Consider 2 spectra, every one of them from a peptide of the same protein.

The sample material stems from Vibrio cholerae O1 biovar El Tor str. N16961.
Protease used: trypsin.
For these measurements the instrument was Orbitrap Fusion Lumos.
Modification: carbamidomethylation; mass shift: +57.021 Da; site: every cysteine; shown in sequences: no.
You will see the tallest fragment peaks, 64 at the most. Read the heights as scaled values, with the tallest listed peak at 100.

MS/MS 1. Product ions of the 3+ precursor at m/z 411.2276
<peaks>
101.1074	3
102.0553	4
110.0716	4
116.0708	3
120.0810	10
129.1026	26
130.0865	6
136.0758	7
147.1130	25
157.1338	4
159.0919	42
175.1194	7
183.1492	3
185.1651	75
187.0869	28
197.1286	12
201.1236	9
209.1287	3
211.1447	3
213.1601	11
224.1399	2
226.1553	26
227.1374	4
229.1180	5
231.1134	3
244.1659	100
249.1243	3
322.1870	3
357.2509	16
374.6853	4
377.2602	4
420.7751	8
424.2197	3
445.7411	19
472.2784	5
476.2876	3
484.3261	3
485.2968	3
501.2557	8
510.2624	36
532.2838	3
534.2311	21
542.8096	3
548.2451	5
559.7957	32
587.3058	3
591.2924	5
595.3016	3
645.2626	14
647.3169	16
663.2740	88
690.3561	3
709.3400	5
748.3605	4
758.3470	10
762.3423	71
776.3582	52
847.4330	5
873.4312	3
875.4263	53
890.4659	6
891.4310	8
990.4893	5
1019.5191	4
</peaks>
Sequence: LVEFRDDLPK, probability 99%
Labelled peaks: 101.1074: K immonium, 102.0553: E immonium, 120.0810: F immonium, 129.1026: y1-H2O+, 130.0865: y1-NH3+, 147.1130: y1+, 183.1492: internal LP-CO, 185.1651: a2+, 201.1236: internal VE-CO, 211.1447: internal LP, 213.1601: b2+, 226.1553: y2-H2O+, 227.1374: y2-NH3+, 229.1180: internal VE, 244.1659: y2+, 357.2509: y3+, 445.7411: y7++, 472.2784: y4+, 501.2557: y8-H2O++, 510.2624: y8++, 534.2311: internal FRDD, 548.2451: internal EFRD, 559.7957: y9++, 587.3058: y5+, 847.4330: a7+, 875.4263: b7+, 890.4659: y7+, 1019.5191: y8+

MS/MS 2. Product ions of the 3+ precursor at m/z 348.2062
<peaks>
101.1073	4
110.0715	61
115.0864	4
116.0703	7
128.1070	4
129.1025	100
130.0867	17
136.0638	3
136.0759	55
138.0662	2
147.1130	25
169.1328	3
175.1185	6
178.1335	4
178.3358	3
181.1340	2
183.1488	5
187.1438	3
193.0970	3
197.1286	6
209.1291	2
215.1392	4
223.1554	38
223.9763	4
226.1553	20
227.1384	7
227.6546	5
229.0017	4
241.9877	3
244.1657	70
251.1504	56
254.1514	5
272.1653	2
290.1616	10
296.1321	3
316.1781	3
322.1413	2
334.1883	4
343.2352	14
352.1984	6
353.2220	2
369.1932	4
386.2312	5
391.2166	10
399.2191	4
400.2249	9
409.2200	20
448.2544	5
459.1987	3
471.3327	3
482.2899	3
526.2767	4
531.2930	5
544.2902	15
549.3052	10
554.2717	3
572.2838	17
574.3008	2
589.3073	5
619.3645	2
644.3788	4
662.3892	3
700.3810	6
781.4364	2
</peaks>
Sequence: HLTGYKVPK, probability 99%
Labelled peaks: 101.1073: K immonium, 110.0715: H immonium, 129.1025: y1-H2O+, 130.0867: y1-NH3+, 136.0759: Y immonium, 147.1130: y1+, 169.1328: internal VP-CO, 187.1438: internal LT-CO, 197.1286: internal VP, 215.1392: internal LT, 223.1554: a2+, 226.1553: y2-H2O+, 227.1384: y2-NH3+, 227.6546: y4-NH3++, 244.1657: y2+, 251.1504: b2+, 322.1413: internal TGY, 334.1883: b3-H2O+, 343.2352: y3+, 352.1984: b3+, 400.2249: b7++, 409.2200: b4+, 448.2544: internal GYKV, 471.3327: y4+, 544.2902: a5+, 554.2717: b5-H2O+, 572.2838: b5+, 700.3810: b6+, 781.4364: b7-H2O+

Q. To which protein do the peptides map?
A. Long-chain-fatty-acid--CoA ligase (VC_1985, Q9KQL3).

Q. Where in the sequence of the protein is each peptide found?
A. HLTGYKVPK (521-529), LVEFRDDLPK (530-539).

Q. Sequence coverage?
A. 19 of 566 residues covered (3%).